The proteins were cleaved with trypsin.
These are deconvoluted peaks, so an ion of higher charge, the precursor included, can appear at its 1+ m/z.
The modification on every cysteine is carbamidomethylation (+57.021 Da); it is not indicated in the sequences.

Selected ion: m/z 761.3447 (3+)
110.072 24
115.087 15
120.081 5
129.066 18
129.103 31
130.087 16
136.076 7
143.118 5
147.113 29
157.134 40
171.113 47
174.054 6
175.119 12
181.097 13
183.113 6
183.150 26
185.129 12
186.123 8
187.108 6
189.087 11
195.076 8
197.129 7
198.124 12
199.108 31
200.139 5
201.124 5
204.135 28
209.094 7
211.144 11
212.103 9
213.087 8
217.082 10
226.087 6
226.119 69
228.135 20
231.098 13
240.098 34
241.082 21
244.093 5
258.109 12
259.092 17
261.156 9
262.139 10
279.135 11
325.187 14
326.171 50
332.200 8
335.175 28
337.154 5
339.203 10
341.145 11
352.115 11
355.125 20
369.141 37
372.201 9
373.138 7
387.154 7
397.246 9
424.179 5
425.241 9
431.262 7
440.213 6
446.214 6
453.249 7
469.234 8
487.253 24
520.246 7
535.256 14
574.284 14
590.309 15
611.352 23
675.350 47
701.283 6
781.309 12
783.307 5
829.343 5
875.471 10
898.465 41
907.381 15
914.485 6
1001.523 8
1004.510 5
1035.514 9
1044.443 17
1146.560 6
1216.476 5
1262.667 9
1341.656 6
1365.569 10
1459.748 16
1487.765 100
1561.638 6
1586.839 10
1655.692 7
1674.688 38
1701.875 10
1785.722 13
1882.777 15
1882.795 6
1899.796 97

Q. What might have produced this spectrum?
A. ALPTPQLCNAGDHGAEDAEMGK
Assignment confidence: 99%

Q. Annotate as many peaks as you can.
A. {"y1": 147.113, "y2": 204.135, "y3": 335.175, "y5": 535.256, "y9": 907.381, "y10": 1044.443, "y14++": 701.283, "y15++": 781.309, "y16": 1674.688, "y18": 1899.796, "b2": 185.129, "y1-H2O": 129.103, "y1-NH3": 130.087, "y2-H2O": 186.123, "y2-NH3": 187.108, "y17-NH3": 1785.722, "y18-NH3": 1882.777, "a2": 157.134, "internal GAE-H2O": 240.098, "internal AGD": 244.093, "internal GAE": 258.109, "internal PQL": 339.203, "internal GAED": 373.138, "internal AEDA": 387.154, "H immonium": 110.072}

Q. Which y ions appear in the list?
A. y1, y2, y3, y5, y9, y10, y14, y15, y16 and y18.